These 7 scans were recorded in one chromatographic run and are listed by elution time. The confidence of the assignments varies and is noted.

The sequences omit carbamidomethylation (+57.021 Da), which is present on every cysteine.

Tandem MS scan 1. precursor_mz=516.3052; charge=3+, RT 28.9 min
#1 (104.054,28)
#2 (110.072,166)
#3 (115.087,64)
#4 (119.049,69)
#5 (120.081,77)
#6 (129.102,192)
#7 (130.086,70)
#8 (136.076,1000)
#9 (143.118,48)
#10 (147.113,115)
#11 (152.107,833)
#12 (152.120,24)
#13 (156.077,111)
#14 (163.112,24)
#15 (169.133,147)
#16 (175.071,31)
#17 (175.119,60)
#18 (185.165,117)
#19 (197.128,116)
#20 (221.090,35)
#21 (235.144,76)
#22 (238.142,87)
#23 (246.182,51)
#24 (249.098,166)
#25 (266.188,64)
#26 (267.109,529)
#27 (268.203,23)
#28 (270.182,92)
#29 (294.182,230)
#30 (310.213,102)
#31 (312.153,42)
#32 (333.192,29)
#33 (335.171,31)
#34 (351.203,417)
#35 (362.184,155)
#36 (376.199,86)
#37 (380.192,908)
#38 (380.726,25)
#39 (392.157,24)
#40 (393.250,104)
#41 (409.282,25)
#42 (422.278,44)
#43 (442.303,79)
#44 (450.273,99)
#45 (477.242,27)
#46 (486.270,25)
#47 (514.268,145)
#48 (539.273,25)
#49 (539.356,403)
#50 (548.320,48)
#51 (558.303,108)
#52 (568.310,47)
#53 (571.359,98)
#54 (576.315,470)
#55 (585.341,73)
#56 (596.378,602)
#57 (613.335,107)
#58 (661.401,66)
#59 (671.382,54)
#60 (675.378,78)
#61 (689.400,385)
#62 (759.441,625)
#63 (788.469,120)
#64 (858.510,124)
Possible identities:
* EHIPVLVYGPK(cr)VK (confidence 90%)
What each peak is: 110.072 H immonium; 129.102 y1-H2O; 130.086 y1-NH3; 136.076 Y immonium; 147.113 y1; 169.133 int. PV-CO; 197.128 int. PV; 221.090 int. YG; 246.182 y2; 249.098 b2-H2O; 266.188 int. PK(cr)-CO; 267.109 b2; 270.182 y4++; 294.182 int. PK(cr); 310.213 int. IPV; 351.203 int. GPK(cr); 362.184 b3-H2O; 380.192 b3; 393.250 int. PK(cr)V; 409.282 int. PVLV; 442.303 y3; 450.273 int. GPK(cr)V; 477.242 b4; 514.268 int. YGPK(cr); 539.356 y4; 548.320 a5; 558.303 b5-H2O; 576.315 b5; 596.378 y5; 661.401 a6; 671.382 b6-H2O; 689.400 b6; 759.441 y6; 788.469 b7; 858.510 y7

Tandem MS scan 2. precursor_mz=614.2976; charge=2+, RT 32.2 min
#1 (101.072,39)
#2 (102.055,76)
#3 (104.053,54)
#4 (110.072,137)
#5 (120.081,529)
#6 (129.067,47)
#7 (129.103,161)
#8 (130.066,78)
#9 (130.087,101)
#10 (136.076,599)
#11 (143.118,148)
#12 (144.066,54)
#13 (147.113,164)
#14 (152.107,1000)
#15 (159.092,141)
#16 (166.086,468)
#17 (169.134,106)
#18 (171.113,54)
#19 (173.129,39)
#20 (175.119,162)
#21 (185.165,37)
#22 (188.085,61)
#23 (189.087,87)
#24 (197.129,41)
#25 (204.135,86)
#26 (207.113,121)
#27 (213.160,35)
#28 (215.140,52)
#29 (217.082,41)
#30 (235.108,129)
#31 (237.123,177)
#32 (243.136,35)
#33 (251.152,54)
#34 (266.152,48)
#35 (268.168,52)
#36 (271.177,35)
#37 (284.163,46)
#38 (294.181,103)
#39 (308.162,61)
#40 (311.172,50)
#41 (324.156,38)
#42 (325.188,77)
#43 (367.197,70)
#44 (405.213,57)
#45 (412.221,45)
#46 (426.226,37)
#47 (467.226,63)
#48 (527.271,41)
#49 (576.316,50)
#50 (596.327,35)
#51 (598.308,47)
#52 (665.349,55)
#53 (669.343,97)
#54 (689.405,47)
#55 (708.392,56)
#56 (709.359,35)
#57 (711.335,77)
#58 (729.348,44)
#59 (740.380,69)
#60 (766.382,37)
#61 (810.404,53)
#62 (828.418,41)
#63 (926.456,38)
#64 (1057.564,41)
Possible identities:
* DTSK(cr)QTVYAF (confidence 90%)
What each peak is: 101.072 Q immonium; 120.081 F immonium; 136.076 Y immonium; 166.086 y1; 189.087 a2; 217.082 b2; 237.123 y2; 412.221 int. SK(cr)Q; 711.335 b6-H2O; 729.348 b6; 810.404 b7-H2O; 828.418 b7

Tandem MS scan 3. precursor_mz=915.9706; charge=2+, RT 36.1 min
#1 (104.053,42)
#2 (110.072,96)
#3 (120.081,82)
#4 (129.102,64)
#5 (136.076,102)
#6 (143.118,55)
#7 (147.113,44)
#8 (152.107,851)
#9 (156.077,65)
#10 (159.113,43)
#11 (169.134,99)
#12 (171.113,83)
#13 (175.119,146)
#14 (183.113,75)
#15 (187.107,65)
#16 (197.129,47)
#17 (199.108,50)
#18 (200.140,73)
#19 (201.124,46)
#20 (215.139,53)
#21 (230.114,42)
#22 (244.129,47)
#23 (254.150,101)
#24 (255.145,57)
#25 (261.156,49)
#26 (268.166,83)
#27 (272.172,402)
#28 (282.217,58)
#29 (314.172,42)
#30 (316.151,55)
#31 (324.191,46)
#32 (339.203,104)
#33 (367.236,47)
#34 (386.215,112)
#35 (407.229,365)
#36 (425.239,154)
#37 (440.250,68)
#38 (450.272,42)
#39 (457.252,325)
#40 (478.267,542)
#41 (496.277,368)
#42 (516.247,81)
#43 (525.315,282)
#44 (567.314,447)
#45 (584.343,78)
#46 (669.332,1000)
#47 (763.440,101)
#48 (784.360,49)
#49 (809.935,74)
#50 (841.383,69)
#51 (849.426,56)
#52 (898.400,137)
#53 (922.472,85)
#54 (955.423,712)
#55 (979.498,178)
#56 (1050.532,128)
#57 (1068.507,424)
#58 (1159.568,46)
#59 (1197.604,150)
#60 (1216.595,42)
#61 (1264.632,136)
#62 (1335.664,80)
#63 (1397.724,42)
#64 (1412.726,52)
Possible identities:
* SVEFAVFAGPANDPK(cr)GR at M+1 (confidence 40%)
* none of these (confidence 60%)
What each peak is: 120.081 F immonium; 159.113 a2; 175.119 y1; 187.107 b2; 316.151 b3; 516.247 b5-H2O; 525.315 y4; 922.472 y8; 979.498 y9; 1050.532 y10; 1197.604 y11

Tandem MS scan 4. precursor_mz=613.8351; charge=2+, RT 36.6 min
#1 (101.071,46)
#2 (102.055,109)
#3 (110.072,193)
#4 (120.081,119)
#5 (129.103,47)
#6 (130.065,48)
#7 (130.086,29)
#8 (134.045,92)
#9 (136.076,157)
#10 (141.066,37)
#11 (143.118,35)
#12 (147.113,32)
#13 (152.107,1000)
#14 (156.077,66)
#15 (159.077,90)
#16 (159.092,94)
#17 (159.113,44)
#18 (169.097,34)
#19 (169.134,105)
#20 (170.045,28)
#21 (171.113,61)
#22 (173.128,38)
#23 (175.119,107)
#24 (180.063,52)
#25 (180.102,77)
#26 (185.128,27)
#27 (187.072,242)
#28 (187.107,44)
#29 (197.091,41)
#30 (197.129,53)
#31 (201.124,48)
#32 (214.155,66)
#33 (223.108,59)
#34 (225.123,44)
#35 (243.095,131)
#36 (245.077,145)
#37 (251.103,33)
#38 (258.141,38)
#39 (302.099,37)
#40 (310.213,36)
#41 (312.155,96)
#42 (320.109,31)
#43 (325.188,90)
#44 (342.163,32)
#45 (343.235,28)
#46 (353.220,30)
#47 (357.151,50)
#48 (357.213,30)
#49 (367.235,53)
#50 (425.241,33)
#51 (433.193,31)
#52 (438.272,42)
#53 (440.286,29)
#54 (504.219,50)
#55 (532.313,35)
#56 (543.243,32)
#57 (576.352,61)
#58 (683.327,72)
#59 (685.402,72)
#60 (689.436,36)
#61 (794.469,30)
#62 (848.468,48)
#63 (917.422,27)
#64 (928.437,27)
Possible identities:
* VSLGLK(cr)QLGED (confidence 40%)
* none of these (confidence 60%)
What each peak is: 101.071 Q immonium; 102.055 E immonium; 134.045 y1; 159.113 a2; 169.097 b2-H2O; 187.107 b2; 245.077 y2-H2O; 302.099 y3-H2O; 320.109 y3; 357.213 b4; 433.193 y4; 543.243 y5-H2O; 794.469 b7

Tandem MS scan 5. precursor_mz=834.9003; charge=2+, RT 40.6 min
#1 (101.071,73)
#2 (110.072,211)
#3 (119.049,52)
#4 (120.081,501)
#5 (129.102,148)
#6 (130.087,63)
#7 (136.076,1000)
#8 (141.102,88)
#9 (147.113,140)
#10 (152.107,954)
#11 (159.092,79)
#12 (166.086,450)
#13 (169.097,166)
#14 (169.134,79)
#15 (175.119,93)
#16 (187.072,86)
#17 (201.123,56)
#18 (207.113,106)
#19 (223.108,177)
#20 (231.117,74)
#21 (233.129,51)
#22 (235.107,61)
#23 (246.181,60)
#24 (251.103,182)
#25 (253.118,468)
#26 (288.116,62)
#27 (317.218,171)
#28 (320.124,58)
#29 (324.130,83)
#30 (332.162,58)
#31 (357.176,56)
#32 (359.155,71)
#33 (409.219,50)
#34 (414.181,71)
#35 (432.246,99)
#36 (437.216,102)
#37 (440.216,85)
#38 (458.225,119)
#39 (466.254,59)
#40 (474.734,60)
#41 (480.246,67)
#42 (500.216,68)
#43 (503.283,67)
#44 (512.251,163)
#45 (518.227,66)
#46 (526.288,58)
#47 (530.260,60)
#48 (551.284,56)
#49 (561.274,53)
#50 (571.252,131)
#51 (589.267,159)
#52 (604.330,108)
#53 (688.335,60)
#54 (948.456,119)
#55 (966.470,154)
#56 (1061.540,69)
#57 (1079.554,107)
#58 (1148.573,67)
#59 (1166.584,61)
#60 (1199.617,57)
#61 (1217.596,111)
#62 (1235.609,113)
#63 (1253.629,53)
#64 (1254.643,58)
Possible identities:
* EGFK(cr)IAHDISSYSF (confidence 90%)
What each peak is: 110.072 H immonium; 120.081 F immonium; 136.076 Y immonium; 166.086 y1; 187.072 b2; 201.123 int. IS; 223.108 int. SY-CO; 235.107 y2-H2O; 251.103 int. SY; 253.118 y2; 324.130 int. AHD; 437.216 int. IAHD; 474.734 b8-H2O++; 512.251 b4-H2O; 530.260 b4; 948.456 b8-H2O; 966.470 b8; 1061.540 b9-H2O; 1079.554 b9; 1148.573 b10-H2O; 1166.584 b10; 1235.609 b11-H2O; 1253.629 b11; 1254.643 b11 isotope

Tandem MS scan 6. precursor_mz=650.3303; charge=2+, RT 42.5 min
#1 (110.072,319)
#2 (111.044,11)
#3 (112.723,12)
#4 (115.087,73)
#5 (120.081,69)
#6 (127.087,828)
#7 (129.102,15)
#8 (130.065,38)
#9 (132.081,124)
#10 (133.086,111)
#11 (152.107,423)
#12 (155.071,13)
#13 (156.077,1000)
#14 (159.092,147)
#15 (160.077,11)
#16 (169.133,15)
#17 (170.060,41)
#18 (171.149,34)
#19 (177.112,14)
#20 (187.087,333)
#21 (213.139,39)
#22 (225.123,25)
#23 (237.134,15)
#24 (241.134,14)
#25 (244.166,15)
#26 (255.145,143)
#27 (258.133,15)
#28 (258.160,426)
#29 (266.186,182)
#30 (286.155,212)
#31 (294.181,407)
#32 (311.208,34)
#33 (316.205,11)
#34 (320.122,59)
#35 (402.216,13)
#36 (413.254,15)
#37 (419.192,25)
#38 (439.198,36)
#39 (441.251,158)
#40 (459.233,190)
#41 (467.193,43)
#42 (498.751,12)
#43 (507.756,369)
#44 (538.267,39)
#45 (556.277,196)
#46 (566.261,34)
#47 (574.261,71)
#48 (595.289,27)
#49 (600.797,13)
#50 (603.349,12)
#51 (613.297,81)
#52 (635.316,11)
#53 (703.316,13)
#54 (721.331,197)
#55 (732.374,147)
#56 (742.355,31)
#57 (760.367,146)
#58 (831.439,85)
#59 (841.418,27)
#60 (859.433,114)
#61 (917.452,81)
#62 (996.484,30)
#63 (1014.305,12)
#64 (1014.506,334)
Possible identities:
* VWPK(cr)FDGFVH (confidence 90%)
What each peak is: 110.072 H immonium; 120.081 F immonium; 156.077 y1; 159.092 W immonium; 237.134 y2-H2O; 255.145 y2; 258.160 a2; 266.186 int. PK(cr)-CO; 286.155 b2; 294.181 int. PK(cr); 320.122 int. FDG; 402.216 y3; 419.192 int. DGFV; 441.251 int. PK(cr)F; 459.233 y4; 467.193 int. FDGF; 498.751 y8-H2O++; 507.756 y8++; 556.277 int. PK(cr)FD; 574.261 y5; 600.797 y9++; 613.297 int. PK(cr)FDG; 703.316 y6-H2O; 721.331 y6; 760.367 int. PK(cr)FDGF; 841.418 b6; 917.452 y7; 1014.506 y8

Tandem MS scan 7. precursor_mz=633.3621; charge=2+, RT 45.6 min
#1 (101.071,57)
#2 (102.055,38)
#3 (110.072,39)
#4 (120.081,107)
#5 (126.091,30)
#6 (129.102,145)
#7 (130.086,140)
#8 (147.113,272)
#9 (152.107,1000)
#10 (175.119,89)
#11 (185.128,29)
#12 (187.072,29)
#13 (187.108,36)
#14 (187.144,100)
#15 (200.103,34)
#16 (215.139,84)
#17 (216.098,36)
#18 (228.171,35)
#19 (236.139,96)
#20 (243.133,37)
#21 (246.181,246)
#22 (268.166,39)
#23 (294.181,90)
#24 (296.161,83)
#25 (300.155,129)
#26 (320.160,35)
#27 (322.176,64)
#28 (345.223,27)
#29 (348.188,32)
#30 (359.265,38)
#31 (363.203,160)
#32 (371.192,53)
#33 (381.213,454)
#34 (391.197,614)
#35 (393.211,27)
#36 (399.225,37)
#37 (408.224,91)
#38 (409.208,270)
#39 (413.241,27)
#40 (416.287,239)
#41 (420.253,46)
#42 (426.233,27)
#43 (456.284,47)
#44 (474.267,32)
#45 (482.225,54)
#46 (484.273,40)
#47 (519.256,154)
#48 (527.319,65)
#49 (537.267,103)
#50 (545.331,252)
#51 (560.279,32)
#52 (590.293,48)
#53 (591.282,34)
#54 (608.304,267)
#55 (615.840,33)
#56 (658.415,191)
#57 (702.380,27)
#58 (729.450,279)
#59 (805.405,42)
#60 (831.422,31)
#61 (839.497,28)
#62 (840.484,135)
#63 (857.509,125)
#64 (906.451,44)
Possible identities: no peptide assigned

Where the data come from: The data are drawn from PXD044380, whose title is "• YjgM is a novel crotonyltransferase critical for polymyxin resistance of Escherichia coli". Source organism: Escherichia coli. The study asks whether lysine crotonylation occurs in Escherichia coli and how the crotonyltransferase YjgM affects polymyxin resistance through crotonylation of PmrA. Crotonylated peptides were enriched from whole-cell protein digests and analysed by LC-MS/MS. Only one wild-type run is deposited here. Conditions of this sample: material: whole-cell protein; genotype: wild type; extract: crotonyl-lysine peptide enrichment. Protease for the digest: trypsin. Acquired on Q Exactive with HCD.